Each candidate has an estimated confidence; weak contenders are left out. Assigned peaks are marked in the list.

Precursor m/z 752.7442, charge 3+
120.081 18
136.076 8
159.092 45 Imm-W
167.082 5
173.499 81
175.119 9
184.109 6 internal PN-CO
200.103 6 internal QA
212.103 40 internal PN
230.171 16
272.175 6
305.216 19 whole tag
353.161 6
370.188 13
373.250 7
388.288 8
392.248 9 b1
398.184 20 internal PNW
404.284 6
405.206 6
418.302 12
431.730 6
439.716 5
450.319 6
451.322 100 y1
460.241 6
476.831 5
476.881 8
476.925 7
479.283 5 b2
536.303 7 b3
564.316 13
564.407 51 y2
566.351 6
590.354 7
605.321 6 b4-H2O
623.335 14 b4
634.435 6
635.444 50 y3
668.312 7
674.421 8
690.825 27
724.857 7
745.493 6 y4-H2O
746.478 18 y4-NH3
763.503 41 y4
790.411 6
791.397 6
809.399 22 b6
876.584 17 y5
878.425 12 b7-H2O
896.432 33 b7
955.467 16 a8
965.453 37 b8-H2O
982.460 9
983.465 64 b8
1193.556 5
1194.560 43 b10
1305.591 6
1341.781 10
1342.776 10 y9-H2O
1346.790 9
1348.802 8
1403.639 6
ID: (tmtpro)-SSGSEGSSPNWLQALK(tmtpro) (99%)
PTMs: a TMTpro tag on the N-terminus and a TMTpro tag on K16 | Monoisotopic mass: 2255.2043 Da | Error: +2.9 ppm | Backbone bonds with an ion: 13 of 15 | Protein match: 182 kDa tankyrase-1-binding protein (Tnks1bp1, P58871) | Residues: 1699-1714 | Species: Mus musculus | Measured neutral mass: 2255.211 Da | Order not shown by the fragments: E5-G6, P9-N10

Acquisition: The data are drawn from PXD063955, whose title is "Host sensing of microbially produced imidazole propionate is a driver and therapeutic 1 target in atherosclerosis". The sample comes from Mus musculus. The enzyme used for digestion was trypsin. The peptide ions were fragmented by HCD; the mass spectrometer was Orbitrap Fusion.